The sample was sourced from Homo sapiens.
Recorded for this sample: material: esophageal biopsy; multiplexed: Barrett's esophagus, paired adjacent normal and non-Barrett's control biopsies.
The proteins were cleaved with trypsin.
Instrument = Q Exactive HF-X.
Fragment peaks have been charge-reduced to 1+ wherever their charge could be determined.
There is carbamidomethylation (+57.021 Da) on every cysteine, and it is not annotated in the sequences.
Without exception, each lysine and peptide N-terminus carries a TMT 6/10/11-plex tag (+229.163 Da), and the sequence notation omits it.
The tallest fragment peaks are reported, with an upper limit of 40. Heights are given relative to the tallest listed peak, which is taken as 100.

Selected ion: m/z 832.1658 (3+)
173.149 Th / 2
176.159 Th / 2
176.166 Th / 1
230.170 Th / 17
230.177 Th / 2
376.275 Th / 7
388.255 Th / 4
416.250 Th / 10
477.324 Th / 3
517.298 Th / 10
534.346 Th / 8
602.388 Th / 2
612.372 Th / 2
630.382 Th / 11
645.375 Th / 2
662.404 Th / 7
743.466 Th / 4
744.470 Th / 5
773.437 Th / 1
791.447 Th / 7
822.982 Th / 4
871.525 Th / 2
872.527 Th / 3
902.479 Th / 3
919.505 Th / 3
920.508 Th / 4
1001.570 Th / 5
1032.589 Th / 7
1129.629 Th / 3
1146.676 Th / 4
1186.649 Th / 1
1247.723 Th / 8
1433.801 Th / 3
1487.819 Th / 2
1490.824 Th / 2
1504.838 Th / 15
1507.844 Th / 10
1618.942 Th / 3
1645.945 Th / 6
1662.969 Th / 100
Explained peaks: 230.170 whole tag | 376.275 y1
Proposed sequence: EQGLKGTYQGLTATVLK
P(correct): 0.60
Also possible: GTVQTGVDTTKTVLTGTK, 0.15
More than one peptide fits the precursor and some of the fragments.